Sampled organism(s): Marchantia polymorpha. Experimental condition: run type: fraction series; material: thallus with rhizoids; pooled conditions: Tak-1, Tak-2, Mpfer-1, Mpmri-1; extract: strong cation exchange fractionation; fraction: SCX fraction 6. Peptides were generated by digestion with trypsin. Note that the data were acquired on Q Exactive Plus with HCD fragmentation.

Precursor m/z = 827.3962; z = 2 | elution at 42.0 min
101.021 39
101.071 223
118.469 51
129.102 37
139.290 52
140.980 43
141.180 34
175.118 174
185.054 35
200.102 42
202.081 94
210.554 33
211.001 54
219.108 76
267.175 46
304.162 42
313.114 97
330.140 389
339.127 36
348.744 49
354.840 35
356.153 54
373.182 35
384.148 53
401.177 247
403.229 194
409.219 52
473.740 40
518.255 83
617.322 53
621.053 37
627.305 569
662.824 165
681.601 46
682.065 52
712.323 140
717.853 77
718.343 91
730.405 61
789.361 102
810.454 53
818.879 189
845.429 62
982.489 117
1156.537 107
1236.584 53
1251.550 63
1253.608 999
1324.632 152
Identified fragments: y1 at 175.118 | y2 at 304.162 | y3 at 403.229 | y4 at 518.255 | y5 at 617.322 | y6 at 730.405 | y7 at 845.429 | y8 at 982.489 | y10 at 1156.537 | y11 at 1253.608 | y11²⁺ at 627.305 | y12 at 1324.632 | y12²⁺ at 662.824 | b2 at 202.081 | b3 at 330.140 | b4 at 401.177 | b12 at 1251.550 | y11-NH3 at 1236.584 | y13-H2O²⁺ at 717.853 | y13-NH3²⁺ at 718.343 | b2-NH3 at 185.054 | b3-NH3 at 313.114 | b4-NH3 at 384.148 | a4 at 373.182 | parent-NH3²⁺ at 818.879 | int QA at 200.102 | immonium Q at 101.071
Proposed sequence: SNQAPSSHDIVDVER (confidence 0.99)
Modifications: none
Elemental formula: C67H108N22O27
Calculated monoisotopic mass: 1652.7754 Da
Mass error: +1.5 ppm
Explained intensity: 79%
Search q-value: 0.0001
Precursor neutral mass: 1652.778 Da